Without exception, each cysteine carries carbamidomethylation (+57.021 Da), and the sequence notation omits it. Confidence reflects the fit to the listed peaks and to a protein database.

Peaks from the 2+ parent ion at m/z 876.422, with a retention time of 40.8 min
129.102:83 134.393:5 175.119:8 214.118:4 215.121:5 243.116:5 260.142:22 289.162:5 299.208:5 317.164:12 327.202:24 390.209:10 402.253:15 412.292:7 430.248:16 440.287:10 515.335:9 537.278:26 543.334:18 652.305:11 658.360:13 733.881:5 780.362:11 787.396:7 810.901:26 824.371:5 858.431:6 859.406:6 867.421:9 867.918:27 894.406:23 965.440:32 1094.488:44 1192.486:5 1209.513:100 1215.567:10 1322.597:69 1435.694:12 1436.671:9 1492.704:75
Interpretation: MKGLIDEANQDFTNR
ID confidence: 99%
PTMs: none
Calculated mass: 1750.8308 Da
Bonds covered: 14 of 14
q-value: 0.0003
Protein: Fibrinogen alpha chain (Fga, P06399)
Residues: 71-85
Neutral mass: 1750.829 Da
Identified fragments: 175.119 y1; 243.116 b2-NH3; 260.142 b2; 289.162 y2; 299.208 int(KGL); 317.164 b3; 390.209 y3; 402.253 a4; 412.292 int(KGLI); 430.248 b4; 515.335 a5; 537.278 y4; 543.334 b5; 652.305 y5; 658.360 b6; 780.362 y6; 787.396 b7; 810.901 y14^2+; 858.431 b8; 867.421 prec-H2O^2+; 894.406 y7; 965.440 y8; 1094.488 y9; 1192.486 y10-NH3; 1209.513 y10; 1215.567 b11; 1322.597 y11; 1492.704 y13

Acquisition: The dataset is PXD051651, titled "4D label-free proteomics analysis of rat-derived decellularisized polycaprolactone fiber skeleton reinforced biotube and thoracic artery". Sample origin: Rattus norvegicus. Sample conditions: material: decellularized polycaprolactone fiber reinforced biotube. Cleavage enzyme: trypsin. Spectra from Orbitrap Fusion, fragmentation method HCD.